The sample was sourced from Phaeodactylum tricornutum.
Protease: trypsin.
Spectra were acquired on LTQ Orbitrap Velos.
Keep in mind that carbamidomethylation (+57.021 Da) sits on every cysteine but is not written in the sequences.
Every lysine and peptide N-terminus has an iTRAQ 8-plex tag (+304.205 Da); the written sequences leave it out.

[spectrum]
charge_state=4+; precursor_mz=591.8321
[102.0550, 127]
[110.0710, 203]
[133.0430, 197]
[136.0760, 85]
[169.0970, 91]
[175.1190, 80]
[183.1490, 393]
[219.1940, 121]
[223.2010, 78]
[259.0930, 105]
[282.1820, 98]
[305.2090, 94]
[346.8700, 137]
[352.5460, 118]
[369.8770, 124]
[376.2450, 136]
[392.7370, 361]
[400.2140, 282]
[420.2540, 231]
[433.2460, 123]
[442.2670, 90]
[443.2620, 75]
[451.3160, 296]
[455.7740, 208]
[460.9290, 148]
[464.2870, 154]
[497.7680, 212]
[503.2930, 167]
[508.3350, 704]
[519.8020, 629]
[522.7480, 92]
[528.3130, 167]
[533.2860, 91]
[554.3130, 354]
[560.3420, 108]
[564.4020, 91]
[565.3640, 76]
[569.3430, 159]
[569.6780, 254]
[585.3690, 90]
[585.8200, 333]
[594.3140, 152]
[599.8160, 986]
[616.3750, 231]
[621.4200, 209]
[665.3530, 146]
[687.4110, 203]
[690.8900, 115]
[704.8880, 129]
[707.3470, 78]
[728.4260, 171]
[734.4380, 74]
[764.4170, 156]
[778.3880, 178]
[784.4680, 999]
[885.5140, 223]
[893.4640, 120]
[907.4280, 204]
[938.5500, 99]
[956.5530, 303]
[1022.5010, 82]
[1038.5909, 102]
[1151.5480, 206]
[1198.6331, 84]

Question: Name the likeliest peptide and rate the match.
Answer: HVGLQAQCPIATPALTINR (prob. 99%)

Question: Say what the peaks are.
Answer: 175.1190 [y1+ +R], 503.2930 [y4+ +TIN], 616.3750 [y5+ +L], 687.4110 [y6+ +A], 784.4680 [y7+ +P], 392.7370 [y7++], 885.5140 [y8+ +T], 443.2620 [y8++], 956.5530 [y9+ +A], 442.2670 [b1+ +H], 420.2540 [b5++], 455.7740 [b6++ +A], 1038.5909 [b7+ +Q], 519.8020 [b7++], 1198.6331 [b8+ +C], 599.8160 [b8++], 704.8880 [b10++ +PI], 938.5500 [y9-H2O+], 169.0970 [internal PA], 282.1820 [internal PIA], 110.0710 [imm. H], 133.0430 [imm. C(cam)]

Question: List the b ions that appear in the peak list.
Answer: b1, b5, b6, b7, b8 and b10.

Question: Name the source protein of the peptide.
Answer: Thiolase N-terminal domain-containing protein (PTTT1_LOCUS10788, A0A8J9X0C4), residues 74 to 92.

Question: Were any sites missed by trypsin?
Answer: No missed cleavages.